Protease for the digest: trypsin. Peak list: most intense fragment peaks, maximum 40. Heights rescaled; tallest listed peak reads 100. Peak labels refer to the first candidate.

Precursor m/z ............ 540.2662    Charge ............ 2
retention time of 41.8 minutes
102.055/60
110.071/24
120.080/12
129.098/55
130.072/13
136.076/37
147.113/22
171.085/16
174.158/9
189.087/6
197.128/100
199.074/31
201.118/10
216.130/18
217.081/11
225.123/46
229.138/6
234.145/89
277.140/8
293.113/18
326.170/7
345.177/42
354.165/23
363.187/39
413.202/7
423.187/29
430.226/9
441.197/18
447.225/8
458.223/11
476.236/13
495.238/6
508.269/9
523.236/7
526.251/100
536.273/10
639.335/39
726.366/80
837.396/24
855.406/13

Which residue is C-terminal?
K (lysine).

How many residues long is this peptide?
The peptide is 9 residues long.

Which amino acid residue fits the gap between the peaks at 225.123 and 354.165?
The separation is 129.042, consistent with glutamate (E) at residue mass 129.043.

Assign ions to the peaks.
102.055: imm(E), 136.076: imm(Y), 147.113: y(1), 189.087: internal ES-CO, 197.128: a(2), 217.081: internal ES, 225.123: b(2), 234.145: y(2), 293.113: internal YE, 326.170: a(3), 345.177: y(3)-H2O, 354.165: b(3), 363.187: y(3), 413.202: a(4), 423.187: b(4)-H2O, 441.197: b(4), 476.236: y(8)-NH3++, 526.251: y(4), 536.273: b(5)-H2O, 639.335: y(5), 726.366: y(6), 837.396: y(7)-H2O, 855.406: y(7)

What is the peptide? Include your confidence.
  (-17.03)-QLESLYESK (confident)